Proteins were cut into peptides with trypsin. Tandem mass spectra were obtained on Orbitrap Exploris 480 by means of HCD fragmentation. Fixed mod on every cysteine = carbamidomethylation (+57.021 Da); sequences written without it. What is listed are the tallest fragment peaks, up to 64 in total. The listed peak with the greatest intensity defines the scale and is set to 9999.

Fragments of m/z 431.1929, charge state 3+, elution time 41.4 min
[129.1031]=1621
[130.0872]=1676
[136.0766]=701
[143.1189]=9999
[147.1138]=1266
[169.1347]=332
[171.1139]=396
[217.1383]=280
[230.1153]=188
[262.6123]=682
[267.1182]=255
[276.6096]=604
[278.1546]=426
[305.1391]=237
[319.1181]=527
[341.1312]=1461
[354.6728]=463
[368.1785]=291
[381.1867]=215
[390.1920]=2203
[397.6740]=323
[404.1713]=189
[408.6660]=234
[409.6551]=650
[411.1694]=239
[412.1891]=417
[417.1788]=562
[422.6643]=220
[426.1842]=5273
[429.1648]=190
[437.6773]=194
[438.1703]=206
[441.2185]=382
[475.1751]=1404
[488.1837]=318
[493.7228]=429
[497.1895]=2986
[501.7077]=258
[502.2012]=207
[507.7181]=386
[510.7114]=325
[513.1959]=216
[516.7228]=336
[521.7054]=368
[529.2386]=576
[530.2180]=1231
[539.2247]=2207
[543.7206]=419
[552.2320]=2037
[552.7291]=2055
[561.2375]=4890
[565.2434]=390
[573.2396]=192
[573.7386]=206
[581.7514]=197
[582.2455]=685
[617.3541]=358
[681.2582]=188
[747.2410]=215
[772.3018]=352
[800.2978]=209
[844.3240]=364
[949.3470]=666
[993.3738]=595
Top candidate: GITQNALDYMK with a calcium ion in place of two protons (+37.947 Da) (unlocalised)
ID confidence: probable, 90%
Alternative assignments: none in contention
Precursor neutral mass: 1290.557 Da
Interpreted peaks: y1-H2O+ at 129.1031, y1-NH3+ at 130.0872, immonium Y at 136.0766, a2+ at 143.1189, y1+ at 147.1138, b2+ at 171.1139, int. TQ at 230.1153, y2+ at 278.1546, y10+++ at 412.1891, y7-H2O++ at 437.6773, y7-NH3++ at 438.1703, y3+ at 441.2185, y8-H2O++ at 501.7077, y8-NH3++ at 502.2012, y8++ at 510.7114, y9-H2O++ at 552.2320, y9-NH3++ at 552.7291, y9++ at 561.2375